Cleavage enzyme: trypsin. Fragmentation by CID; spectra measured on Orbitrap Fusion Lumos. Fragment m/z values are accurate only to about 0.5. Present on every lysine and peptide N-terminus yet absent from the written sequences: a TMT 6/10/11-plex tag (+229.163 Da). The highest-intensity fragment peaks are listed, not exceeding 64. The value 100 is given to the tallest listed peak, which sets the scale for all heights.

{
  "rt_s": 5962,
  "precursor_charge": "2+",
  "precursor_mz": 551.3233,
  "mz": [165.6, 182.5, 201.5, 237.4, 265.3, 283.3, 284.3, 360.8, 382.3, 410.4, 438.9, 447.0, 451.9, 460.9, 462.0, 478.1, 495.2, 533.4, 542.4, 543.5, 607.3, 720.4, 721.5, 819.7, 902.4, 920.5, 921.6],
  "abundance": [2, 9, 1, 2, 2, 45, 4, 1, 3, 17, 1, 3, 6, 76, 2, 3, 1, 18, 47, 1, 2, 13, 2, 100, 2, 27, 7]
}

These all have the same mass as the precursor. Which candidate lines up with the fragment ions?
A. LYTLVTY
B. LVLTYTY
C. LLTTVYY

LYTLVTY, option A. The b and y ion matches total 8 for A, 4 for B and 2 for C.

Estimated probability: 0.98
Matched peaks:
283.3: y_2+
382.3: y_3+
720.4: b_4+
819.7: b_5+
920.5: b_6+
265.3: y_2-H2O+
902.4: b_6-H2O+
542.4: precursor-H2O++
721.5: b_4+ M+1
921.6: b_6+ M+1